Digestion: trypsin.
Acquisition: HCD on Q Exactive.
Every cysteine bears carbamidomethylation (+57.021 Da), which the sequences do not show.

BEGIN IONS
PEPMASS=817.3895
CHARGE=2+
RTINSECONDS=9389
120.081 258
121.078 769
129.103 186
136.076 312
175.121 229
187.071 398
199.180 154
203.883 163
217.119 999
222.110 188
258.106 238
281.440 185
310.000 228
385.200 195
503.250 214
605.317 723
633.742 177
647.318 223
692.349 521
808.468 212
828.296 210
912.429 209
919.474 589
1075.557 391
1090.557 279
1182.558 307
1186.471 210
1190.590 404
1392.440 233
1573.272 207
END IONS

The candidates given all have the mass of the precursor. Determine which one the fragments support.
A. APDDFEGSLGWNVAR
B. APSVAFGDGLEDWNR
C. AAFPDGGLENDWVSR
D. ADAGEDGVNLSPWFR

D, peptide ADAGEDGVNLSPWFR. Matched b and y ions stand at 1 for A, 1 for B, 1 for C and 8 for D.

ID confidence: 90%
Peak annotations:
175.121 → y1
605.317 → y4
692.349 → y5
919.474 → y7
1075.557 → y9
1190.590 → y10
187.071 → b2
258.106 → b3
120.081 → imm(F)